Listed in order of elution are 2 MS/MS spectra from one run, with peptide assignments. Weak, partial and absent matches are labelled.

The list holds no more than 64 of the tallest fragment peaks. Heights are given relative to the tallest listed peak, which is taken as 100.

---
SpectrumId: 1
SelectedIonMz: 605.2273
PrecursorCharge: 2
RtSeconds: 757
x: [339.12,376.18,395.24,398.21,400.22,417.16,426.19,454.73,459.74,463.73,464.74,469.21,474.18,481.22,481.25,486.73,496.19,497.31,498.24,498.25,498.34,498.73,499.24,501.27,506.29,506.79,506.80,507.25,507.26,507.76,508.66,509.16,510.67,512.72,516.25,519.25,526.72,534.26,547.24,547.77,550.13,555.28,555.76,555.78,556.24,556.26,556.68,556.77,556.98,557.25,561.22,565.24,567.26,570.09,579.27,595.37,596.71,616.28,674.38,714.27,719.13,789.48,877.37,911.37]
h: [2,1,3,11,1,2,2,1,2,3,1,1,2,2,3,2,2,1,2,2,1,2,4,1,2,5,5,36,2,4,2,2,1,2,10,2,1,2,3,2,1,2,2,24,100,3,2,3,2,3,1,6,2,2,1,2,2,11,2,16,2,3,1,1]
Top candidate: none found

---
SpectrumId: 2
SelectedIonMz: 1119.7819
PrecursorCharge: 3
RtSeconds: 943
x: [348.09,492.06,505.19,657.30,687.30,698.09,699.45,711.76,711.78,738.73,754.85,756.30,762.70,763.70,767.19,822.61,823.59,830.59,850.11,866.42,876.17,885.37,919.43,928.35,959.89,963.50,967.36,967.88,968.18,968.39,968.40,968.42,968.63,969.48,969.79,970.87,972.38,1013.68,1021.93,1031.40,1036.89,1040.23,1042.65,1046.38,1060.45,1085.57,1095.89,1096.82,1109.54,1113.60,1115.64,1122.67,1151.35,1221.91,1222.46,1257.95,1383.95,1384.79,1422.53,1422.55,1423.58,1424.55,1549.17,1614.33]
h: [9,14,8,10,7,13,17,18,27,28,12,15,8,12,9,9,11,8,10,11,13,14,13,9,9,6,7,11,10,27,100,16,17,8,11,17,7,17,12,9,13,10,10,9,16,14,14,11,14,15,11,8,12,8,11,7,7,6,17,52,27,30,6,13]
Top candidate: unidentified

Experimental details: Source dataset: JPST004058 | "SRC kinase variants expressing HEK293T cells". Sampled organism(s): Homo sapiens. The sample: strain: HEK293T; material: cell lysate; extract: TiO2 phosphopeptide enrichment. Protease: trypsin.